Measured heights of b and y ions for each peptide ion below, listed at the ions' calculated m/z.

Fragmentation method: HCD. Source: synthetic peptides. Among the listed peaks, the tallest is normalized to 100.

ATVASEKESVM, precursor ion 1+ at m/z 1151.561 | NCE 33
```text
- 173.0921,18 <b2>
- 272.1605,45 <b3>
- 343.1976,62 <b4>
- 430.2296,21 <b5>
- 559.2722,28 <b6>
- 593.2963,55 <y5>
- 687.3672,14 <b7>
- 809.3710,16 <y7>
- 816.4098,100 <b8>
- 903.4418,50 <b9>
```

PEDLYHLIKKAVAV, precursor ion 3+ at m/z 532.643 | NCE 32
```text
- 118.0863,45 <y1>
- 189.1234,68 <y2>
- 227.1026,45 <b2>
- 288.1918,7 <y3>
- 342.1296,48 <b3>
- 378.1716,96 <b6^2>
- 421.2971,23 <y8^2>
- 434.7136,30 <b7^2>
- 455.2137,25 <b4>
- 487.3239,15 <y5>
- 489.8266,28 <y9^2>
- 571.3582,10 <y10^2>
- 615.4188,35 <y6>
- 618.2770,35 <b5>
- 627.9003,21 <y11^2>
- 654.8691,25 <b11^2>
- 685.4138,70 <y12^2>
- 704.4034,32 <b12^2>
- 728.5029,42 <y7>
- 739.9219,15 <b13^2>
- 749.9351,100 <y13^2>
- 755.3359,35 <b6>
- 841.5870,17 <y8>
- 868.4199,13 <b7>
- 978.6459,8 <y9>
- 981.5040,13 <b8>
```

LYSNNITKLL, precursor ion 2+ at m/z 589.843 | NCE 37
```text
- 132.1019,64 <y1>
- 245.1860,89 <y2>
- 277.1547,100 <b2>
- 364.1867,11 <b3>
- 373.2809,95 <y3>
- 474.3286,90 <y4>
- 587.4127,16 <y5>
- 592.2725,50 <b5>
- 701.4556,19 <y6>
- 705.3566,12 <b6>
- 815.4985,12 <y7>
- 902.5306,70 <y8>
- 934.4993,45 <b8>
- 1047.5834,13 <b9>
- 1065.5939,36 <y9>
```